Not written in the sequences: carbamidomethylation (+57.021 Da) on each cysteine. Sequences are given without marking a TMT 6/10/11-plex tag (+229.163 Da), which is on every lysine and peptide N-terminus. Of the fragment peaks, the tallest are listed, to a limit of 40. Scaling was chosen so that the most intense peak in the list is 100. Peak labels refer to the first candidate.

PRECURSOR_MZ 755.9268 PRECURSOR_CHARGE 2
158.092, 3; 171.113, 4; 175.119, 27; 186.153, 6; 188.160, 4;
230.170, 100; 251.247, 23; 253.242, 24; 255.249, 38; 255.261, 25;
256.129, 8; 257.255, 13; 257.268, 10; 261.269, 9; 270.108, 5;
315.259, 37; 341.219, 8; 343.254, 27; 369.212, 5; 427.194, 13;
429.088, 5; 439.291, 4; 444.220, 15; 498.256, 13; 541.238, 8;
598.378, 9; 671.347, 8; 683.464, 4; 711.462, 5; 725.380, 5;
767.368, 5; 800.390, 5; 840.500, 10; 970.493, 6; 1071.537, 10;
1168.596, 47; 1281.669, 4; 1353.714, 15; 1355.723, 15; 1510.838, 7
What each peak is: y1-17 (158.092); y1 (175.119); whole tag (230.170); internal PTG (256.129); internal PGD (270.108); a1 (315.259); b1 (343.254); internal PTGI (369.212); y4-17 (427.194); y4 (444.220); internal PTGIE (498.256); y5-17 (541.238); b4 (598.378); y6 (671.347); a5 (683.464); b5 (711.462); y7 (800.390); b6 (840.500); y9 (970.493); y10 (1071.537); y11 (1168.596); prec (1510.838)
Potential peptides:
#1 LPTGIEINPGDR	secure
Modified residues: only the fixed ones; From protein: Phosphoacetylglucosamine mutase (A0A3Q2CJQ5); Organism: Cyprinodon variegatus; Precursor neutral mass: 1509.839 Da

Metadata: The sample originates from Cyprinodon variegatus. Sample conditions: run type: fraction series; material: liver; sex: male; TMT mix: 5 ethinyl estradiol 100 ng/L pools and 5 solvent control (DMSO) pools; time: 7 days exposure. The enzyme used for digestion was trypsin. Instrument for these spectra: LTQ Orbitrap Elite.